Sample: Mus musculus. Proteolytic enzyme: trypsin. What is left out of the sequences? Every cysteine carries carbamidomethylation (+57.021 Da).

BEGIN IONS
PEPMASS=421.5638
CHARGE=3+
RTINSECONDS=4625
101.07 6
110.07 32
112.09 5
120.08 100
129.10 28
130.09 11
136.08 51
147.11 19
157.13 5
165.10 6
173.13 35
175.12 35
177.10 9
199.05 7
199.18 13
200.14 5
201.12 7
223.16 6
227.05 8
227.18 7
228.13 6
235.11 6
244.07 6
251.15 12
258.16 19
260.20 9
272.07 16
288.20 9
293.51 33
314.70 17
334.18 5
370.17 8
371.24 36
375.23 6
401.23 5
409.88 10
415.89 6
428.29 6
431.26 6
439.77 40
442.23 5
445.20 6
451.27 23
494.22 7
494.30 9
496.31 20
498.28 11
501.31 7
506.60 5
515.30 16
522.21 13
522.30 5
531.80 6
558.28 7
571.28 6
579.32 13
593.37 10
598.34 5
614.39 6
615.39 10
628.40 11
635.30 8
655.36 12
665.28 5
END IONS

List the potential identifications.
CQ(-nh3)LHLLPSRR
Chance of being right: 0.90

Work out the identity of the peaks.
{"imm(H)": 110.07, "imm(R-NH3)": 112.09, "y1": 175.12, "a2": 244.07, "y4²⁺": 258.16, "b2": 272.07, "y7³⁺": 293.51, "y5²⁺": 314.70, "y6²⁺": 371.24, "parent-NH3³⁺": 415.89, "y7-NH3²⁺": 431.26, "y7²⁺": 439.77, "a4": 494.22, "y8²⁺": 496.31, "y4-NH3": 498.28, "y4": 515.30, "b4": 522.21, "b5": 635.30}